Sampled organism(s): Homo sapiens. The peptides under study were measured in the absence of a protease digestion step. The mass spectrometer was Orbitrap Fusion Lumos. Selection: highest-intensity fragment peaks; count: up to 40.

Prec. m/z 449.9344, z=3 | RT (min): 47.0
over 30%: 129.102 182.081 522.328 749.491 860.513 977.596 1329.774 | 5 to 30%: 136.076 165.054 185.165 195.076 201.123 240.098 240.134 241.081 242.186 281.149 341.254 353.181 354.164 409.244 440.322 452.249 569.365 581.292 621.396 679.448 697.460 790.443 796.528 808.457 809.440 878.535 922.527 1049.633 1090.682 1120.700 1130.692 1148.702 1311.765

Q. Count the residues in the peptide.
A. 11 residues long.

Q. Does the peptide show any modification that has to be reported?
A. No, there is none to report.

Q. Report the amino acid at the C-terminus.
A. Tyrosine, Y.

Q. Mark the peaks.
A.
182.081 → y1 +Y
281.149 → y2 +V
409.244 → y3 +K
522.328 → y4 +I
621.396 → y5 +V
749.491 → y6 +K
878.535 → y7 +E
977.596 → y8 +V
1090.682 → y9 +I
240.098 → b2-18
241.081 → b2-17
353.181 → b3-18
354.164 → b3-17
452.249 → b4-18
581.292 → b5-18
808.457 → b7-18
809.440 → b7-17
922.527 → b8-17
1049.633 → b9-18
1148.702 → b10-18
242.186 → internal-IK
341.254 → internal-KVI
440.322 → internal-VIKV
136.076 → immonium Y

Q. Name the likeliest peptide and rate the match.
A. QEIVEKVIKVY
Match confidence: almost certain, 99%

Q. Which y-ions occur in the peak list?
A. y1, y2, y3, y4, y5, y6, y7, y8 and y9.

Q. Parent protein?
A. NEDD4-binding protein 1 (N4BP1, O75113), residues 361 to 371.

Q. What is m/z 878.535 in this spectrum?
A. m/z: 878.535 | Ion: y7 | Description: the last 7 residues (EKVIKVY), charge 1+

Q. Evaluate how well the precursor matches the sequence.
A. Theory gives m/z 449.9343; the error is then +0.3 ppm.